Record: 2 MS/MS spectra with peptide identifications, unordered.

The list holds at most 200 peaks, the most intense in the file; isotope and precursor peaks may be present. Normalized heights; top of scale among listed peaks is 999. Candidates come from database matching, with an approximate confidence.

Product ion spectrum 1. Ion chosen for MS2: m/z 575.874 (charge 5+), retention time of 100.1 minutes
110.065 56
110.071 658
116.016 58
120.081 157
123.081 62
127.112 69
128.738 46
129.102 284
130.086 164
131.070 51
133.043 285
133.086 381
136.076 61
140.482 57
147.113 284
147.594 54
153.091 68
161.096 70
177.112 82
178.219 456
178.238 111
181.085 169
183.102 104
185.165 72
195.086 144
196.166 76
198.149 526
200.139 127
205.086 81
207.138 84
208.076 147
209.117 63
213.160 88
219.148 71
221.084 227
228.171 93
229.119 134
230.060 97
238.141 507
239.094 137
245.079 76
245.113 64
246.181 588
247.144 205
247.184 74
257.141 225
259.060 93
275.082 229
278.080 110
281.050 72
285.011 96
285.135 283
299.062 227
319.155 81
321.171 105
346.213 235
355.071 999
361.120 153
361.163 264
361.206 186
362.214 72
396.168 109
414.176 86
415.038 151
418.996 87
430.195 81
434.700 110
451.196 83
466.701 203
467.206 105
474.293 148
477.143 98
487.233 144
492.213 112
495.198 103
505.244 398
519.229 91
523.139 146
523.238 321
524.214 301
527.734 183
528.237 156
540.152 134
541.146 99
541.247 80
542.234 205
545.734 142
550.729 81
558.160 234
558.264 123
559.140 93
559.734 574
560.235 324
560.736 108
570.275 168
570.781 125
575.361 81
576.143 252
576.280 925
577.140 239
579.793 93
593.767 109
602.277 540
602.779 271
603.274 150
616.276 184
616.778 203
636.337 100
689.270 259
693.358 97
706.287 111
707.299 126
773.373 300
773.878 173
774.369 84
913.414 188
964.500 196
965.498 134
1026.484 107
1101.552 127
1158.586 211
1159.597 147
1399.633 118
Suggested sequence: HFEQM[Oxidation]KDDAIVC[Carbamidomethyl]NIGHFDVEIDVK
Confidence in the match: firm, 99%
PTMs: oxidation on M5 and carbamidomethylation on C12; Calculated monoisotopic mass: 2874.3317 Da; Intensity explained: 36%
Explained peaks: y1 (147.113) | y2 (246.181) | y3 (361.206) | y4 (474.293) | y8 (964.500) | y9 (1101.552) | y10 (1158.586) | y10++ (579.793) | y11++ (636.337) | y12++ (693.358) | y13++ (773.373) | b2 (285.135) | b3 (414.176) | b4 (542.234) | b5 (689.270) | b7++ (466.701) | b8++ (524.214) | b9++ (559.734) | b10++ (616.276) | y1-H2O (129.102) | y1-NH3 (130.086) | y2-H2O (228.171) | b3-H2O (396.168) | b9-H2O++ (550.729) | a2 (257.141) | internal-KDDA (430.195) | internal-IVC[Carbamidomethyl]N (487.233) | imm(H) (110.071) | imm(F) (120.081) | imm(C(cam)) (133.043) | y2 13C (247.184) | b7++ 13C (467.206) | b9++ 13C (560.235) | b9++ 13C2 (560.736) | b10++ 13C (616.778) | y13++ 13C (773.878) | y8 13C (965.498) | y10 13C (1159.597)

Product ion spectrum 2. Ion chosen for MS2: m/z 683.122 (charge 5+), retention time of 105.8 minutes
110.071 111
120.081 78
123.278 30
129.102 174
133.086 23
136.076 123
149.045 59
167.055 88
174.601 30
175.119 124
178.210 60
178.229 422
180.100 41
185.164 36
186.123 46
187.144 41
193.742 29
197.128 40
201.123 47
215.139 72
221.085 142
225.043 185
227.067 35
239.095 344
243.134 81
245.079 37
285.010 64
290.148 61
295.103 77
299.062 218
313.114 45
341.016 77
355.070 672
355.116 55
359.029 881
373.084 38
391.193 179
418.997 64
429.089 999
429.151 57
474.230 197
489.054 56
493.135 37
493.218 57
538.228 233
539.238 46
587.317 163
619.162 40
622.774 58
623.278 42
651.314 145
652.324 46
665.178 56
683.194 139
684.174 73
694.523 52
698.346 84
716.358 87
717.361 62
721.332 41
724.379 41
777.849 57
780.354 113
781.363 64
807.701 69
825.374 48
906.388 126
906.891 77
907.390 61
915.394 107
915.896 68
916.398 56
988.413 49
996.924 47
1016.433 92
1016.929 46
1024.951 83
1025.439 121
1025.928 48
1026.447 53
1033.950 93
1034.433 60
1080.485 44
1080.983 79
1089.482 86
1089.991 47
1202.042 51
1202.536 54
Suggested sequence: EDTEEHHLRDYFEQYGKIEVIEIM[Oxidation]TDR
Confidence in the match: good, 90%
PTMs: oxidation on M24; Calculated monoisotopic mass: 3410.5725 Da; Intensity explained: 33%
Explained peaks: y1 (175.119) | y2 (290.148) | y3 (391.193) | y4 (538.228) | y5 (651.314) | y6 (780.354) | b2 (245.079) | b14++ (915.394) | b15++ (996.924) | b16++ (1025.439) | b17++ (1089.482) | y4-CH4SO (474.230) | y5-CH4SO (587.317) | y6-CH4SO (716.358) | b2-H2O (227.067) | b10-H2O++ (622.774) | b12-H2O++ (777.849) | b14-H2O++ (906.388) | b15-NH3++ (988.413) | b16-H2O++ (1016.433) | b17-H2O++ (1080.485) | b17-NH3++ (1080.983) | b19-NH3++ (1202.042) | imm(H) (110.071) | imm(F) (120.081) | imm(Y) (136.076) | b10-H2O++ 13C (623.278) | y6-CH4SO 13C (717.361) | y6 13C (781.363) | b14-H2O++ 13C (906.891) | b14-H2O++ 13C2 (907.390) | b14++ 13C (915.896) | b14++ 13C2 (916.398) | b16-H2O++ 13C (1016.929) | b17++ 13C (1089.991) | b19-NH3++ 13C (1202.536)

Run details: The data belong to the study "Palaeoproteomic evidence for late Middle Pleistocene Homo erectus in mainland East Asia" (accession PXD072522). Recorded for this sample: method: data-dependent acquisition. Digested with trypsin. Ion dissociation was performed by HCD.